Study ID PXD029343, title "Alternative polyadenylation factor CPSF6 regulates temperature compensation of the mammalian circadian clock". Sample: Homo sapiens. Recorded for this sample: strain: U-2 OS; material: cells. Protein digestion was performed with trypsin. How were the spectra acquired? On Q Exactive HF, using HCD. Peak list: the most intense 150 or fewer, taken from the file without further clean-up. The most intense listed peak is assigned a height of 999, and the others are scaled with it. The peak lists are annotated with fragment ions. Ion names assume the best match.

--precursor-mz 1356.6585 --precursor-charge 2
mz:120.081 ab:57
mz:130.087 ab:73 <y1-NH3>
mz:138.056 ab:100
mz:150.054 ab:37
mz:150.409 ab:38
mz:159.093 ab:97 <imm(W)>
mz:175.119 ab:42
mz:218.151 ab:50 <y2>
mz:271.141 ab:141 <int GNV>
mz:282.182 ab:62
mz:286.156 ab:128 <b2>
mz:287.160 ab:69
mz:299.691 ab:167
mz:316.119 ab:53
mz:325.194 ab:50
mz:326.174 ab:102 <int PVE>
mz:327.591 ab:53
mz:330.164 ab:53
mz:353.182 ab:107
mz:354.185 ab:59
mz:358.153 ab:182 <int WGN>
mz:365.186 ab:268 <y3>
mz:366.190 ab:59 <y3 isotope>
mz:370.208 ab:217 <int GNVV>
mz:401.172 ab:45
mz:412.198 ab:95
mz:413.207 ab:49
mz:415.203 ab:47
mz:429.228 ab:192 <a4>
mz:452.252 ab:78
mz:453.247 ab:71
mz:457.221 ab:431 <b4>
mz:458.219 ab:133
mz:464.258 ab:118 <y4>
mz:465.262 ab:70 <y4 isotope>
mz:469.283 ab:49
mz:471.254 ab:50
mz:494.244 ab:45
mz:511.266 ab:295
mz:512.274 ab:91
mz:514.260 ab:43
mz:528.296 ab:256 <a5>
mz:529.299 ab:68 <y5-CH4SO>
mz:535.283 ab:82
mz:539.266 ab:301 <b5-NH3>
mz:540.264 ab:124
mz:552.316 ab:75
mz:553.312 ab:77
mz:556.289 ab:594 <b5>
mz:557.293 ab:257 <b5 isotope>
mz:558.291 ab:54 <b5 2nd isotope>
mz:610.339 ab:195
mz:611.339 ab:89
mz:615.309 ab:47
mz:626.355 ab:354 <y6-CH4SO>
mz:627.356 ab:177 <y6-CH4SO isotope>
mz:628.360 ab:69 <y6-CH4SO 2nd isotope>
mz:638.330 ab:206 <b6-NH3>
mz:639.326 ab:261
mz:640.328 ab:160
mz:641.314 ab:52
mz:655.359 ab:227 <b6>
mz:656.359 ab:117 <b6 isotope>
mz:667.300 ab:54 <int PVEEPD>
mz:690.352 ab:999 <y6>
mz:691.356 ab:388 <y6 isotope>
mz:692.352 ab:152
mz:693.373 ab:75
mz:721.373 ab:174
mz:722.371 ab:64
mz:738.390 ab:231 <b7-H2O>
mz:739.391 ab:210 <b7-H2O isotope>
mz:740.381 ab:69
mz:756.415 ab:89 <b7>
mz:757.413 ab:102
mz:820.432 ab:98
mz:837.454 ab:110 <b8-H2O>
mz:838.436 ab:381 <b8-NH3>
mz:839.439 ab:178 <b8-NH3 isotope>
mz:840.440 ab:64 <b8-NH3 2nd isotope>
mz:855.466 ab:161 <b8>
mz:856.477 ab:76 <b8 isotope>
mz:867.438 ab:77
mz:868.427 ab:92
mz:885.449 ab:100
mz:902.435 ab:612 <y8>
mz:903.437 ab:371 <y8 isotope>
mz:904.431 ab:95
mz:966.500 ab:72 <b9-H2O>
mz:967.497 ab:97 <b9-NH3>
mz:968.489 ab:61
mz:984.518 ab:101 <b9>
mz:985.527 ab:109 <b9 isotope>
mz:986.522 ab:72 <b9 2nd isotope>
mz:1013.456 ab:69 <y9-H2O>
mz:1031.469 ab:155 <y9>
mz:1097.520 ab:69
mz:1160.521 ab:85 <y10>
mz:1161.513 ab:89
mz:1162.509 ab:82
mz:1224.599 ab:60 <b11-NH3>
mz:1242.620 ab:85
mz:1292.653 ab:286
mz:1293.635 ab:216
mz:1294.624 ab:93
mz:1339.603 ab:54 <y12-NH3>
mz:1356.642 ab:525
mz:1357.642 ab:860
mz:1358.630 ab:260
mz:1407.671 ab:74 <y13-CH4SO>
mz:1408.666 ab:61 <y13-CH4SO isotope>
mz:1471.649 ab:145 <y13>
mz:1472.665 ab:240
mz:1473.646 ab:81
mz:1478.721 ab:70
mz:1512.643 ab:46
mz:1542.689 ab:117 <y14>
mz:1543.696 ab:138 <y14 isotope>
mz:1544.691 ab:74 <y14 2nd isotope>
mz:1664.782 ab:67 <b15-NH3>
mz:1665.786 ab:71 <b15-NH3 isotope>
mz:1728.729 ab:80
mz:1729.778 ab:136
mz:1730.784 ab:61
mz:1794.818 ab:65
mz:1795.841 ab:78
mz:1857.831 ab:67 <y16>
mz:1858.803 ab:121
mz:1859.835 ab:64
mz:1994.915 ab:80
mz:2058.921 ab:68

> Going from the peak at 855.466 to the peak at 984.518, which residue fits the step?
It works out to 129.052, which fits glutamate (E) (residue mass 129.043).

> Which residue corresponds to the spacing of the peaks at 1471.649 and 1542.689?
The match is alanine (A): gap 71.040, residue mass 71.037.

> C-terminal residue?
Residue: lysine (K).

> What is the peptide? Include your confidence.
VWGNVVTVEWADPVEEPDPEVM[+15.9949]AK
Conf.: very strong, 99%

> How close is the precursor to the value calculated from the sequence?
Error in ppm: +8.7 (calculated m/z 1356.6467).

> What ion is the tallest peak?
m/z 690.352 is y6: the last 6 residues (PEVMAK), charge 1+.